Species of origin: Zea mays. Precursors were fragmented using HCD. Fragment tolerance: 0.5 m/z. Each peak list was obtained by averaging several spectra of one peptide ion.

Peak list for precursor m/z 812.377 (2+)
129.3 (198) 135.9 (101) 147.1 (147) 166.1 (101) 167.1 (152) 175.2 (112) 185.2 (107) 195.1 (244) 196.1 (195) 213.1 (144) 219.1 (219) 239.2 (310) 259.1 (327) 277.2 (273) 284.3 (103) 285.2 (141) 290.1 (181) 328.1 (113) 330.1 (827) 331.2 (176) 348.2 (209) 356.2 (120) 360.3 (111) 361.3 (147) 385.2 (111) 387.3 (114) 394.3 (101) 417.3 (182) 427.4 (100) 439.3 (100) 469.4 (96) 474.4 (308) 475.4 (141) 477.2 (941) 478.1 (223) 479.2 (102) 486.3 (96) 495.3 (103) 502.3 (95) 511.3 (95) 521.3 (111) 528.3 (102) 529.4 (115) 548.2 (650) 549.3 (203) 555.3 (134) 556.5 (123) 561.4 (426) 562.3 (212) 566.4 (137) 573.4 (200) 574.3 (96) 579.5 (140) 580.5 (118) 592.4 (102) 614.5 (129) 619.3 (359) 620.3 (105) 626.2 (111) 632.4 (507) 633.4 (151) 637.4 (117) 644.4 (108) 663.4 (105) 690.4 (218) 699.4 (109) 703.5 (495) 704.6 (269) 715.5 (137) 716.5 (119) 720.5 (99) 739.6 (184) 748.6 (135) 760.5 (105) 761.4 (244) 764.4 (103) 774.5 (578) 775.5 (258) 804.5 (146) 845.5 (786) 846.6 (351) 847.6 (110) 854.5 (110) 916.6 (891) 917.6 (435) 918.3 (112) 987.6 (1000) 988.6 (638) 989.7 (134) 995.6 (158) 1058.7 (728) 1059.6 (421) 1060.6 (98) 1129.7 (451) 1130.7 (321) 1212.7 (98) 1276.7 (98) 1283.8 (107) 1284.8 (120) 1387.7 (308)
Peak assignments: 147.1 -> y1; 360.3 -> y4; 417.3 -> y5; 474.4 -> y6; 561.4 -> y7; 632.4 -> y8; 703.5 -> y9; 774.5 -> y10; 845.5 -> y11; 916.6 -> y12; 987.6 -> y13; 1058.7 -> y14; 1129.7 -> y15; 1276.7 -> y16; 277.2 -> b2; 348.2 -> b3; 495.3 -> b4; 566.4 -> b5; 637.4 -> b6; 285.2 -> y3-18; 259.1 -> b2-18; 330.1 -> b3-18; 477.2 -> b4-18; 548.2 -> b5-18; 619.3 -> b6-18; 690.4 -> b7-18; 761.4 -> b8-18; 478.1 -> b4-18 isotope; 549.3 -> b5-18 isotope; 562.3 -> y7 isotope; 620.3 -> b6-18 isotope; 633.4 -> y8 isotope; 704.6 -> y9 isotope; 775.5 -> y10 isotope; 846.6 -> y11 isotope; 917.6 -> y12 isotope; 988.6 -> y13 isotope; 1059.6 -> y14 isotope; 1130.7 -> y15 isotope
Top candidate: EM[Oxidation]AM[Oxidation]AAAAAAAASGGGGVK
Confidence: 99%
Monoisotopic mass: 1622.7392 Da; Explained intensity: 65%; Order taken from the database: E1-M2, G16-V18